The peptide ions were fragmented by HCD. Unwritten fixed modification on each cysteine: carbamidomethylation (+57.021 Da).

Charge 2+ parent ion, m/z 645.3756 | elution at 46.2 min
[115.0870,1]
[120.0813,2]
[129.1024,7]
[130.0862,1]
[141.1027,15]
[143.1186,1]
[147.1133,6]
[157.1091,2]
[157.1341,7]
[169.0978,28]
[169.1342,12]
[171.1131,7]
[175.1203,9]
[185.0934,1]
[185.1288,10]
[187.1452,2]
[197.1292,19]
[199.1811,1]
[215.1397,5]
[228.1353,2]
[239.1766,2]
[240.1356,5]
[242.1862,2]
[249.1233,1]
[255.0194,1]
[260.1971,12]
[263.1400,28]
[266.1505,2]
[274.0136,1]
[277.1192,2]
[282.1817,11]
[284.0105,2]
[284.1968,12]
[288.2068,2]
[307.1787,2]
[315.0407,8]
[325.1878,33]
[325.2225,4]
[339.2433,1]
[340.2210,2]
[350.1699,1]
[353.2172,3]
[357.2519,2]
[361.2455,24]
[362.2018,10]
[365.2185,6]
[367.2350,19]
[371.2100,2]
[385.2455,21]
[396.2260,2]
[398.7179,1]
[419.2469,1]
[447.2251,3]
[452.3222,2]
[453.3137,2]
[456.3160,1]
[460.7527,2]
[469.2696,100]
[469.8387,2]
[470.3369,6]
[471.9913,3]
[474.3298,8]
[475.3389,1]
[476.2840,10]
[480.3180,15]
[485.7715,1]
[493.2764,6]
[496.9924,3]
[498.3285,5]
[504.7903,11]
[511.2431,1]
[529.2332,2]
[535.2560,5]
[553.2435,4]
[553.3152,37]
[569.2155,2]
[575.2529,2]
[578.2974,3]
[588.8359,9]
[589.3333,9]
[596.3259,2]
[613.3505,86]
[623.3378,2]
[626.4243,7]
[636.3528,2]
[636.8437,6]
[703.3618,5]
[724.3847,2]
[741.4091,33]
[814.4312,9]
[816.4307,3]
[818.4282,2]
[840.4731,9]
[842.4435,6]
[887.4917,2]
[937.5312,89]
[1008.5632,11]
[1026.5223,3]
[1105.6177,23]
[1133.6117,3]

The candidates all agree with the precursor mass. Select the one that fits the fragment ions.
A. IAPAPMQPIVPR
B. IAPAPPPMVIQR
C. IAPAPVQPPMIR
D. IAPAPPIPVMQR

Best fit: C
The number of matched b and y ions is 12 for A, 12 for B, 17 for C and 12 for D.

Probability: 99%
Peak annotations: y1 at 175.1203; y2 at 288.2068; y3 at 419.2469; y5 at 613.3505; y6 at 741.4091; y6²⁺ at 371.2100; y7 at 840.4731; y8 at 937.5312; y8²⁺ at 469.2696; y9 at 1008.5632; y9²⁺ at 504.7903; y10 at 1105.6177; y10²⁺ at 553.3152; y11²⁺ at 588.8359; b2 at 185.1288; b3 at 282.1817; b4 at 353.2172; y1-H2O at 157.1091; y5-NH3 at 596.3259; y6-NH3 at 724.3847; y8-NH3²⁺ at 460.7527; a2 at 157.1341; a4 at 325.2225; int. AP-CO at 141.1027; int. AP at 169.0978; int. PV-CO at 169.1342; int. PV at 197.1292; int. VQ at 228.1353; int. APA at 240.1356; int. PAP at 266.1505; int. PVQ at 325.1878; int. PAPV at 365.2185; int. APVQ at 396.2260; int. PAPVQ at 493.2764; y11²⁺+i at 589.3333